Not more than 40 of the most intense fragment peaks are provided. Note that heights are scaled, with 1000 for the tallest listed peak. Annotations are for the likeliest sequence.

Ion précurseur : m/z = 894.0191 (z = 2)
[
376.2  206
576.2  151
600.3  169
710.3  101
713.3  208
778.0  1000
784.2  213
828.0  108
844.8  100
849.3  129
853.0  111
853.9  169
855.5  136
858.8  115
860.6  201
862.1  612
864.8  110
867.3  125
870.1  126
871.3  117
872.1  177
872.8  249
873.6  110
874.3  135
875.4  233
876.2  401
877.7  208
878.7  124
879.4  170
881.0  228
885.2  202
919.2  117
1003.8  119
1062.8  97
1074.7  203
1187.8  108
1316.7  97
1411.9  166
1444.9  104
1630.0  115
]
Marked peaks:
376.2,y1
576.2,y3
600.3,b3
713.3,b4
784.2,b5
875.4,y5
885.2,parent-18^2
1074.7,y7
1187.8,y8
1316.7,y9
1411.9,b10
1444.9,y10
Call: (tmt)-LQEIAQK(ac)EAEK(tmt)
Posterior probability: 99%
PTMs: a TMT 6/10/11-plex tag on the N-terminus, acetylation on K7 and a TMT 6/10/11-plex tag on K11; Elemental formula: C73[13C]8H137N17[15N]2O25; Theoretical neutral mass: 1786.0242 Da; Explained intensity: 27%; Bonds covered: 8 of 10; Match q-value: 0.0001; Organism: Homo sapiens; Neutral mass: 1786.024 Da

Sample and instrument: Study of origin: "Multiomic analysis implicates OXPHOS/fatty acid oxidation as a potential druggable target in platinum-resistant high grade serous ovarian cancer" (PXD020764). The sample comes from Homo sapiens. Cell lysates digested, acetyl-lysine peptides enriched with an antibody, TMT-10plex labelled with a pooled bridge channel, analysed by LC-MS/MS on an Orbitrap Fusion. Sample conditions: material: cells; health: high grade serous ovarian cancer; extract: acetyl-lysine peptide enrichment (acetylome); multiplexed conditions: cell line pairs (platinum-sensitive and resistant), carboplatin 8 h, 24 h or vehicle, plus bridge channel. Cleaved with trypsin. For these measurements the instrument was Orbitrap Fusion and fragmentation was done by CID. The fragment scans are low resolution (about ±0.5 m/z).